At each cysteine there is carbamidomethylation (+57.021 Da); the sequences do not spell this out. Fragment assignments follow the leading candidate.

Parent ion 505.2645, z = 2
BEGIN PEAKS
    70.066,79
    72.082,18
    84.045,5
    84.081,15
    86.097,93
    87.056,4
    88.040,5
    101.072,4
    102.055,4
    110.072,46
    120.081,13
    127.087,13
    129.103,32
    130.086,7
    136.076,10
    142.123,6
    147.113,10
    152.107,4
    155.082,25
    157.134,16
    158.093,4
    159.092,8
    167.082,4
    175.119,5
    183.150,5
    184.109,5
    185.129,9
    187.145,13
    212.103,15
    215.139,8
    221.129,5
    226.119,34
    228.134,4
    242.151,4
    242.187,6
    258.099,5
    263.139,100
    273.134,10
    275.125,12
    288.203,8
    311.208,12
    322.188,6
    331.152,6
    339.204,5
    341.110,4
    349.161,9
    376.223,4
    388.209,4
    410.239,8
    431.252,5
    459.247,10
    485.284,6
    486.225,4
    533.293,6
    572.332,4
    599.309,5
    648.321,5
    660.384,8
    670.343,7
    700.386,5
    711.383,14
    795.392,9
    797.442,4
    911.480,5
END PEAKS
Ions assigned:
147.113,y1 +K
533.293,y5
648.321,y6 +D
795.392,y7 +F
215.139,b2 +LT
129.103,y1-H2O
130.086,y1-NH3
187.145,a2
72.082,imm V
84.045,imm E-H2O
84.081,imm K-NH3
86.097,imm L/I
88.040,imm D
102.055,imm E
120.081,imm F
Candidate sequences: {"LTFDSEVAK": "99%"}
Elemental formula: C45H72N10O16 | Calculated monoisotopic mass: 1008.5128 Da | Matched intensity: 29% | Bond coverage: 4 of 8 | Measured neutral mass: 1008.514 Da | Residues the ladder does not order: L1-T2, S5-A8

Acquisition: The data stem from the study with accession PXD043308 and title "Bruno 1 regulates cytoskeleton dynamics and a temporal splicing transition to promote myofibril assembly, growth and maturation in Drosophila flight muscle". Sample organism: Drosophila melanogaster. Experimental condition: material: flight muscle. The digesting enzyme was trypsin. Setup: Q Exactive HF, HCD.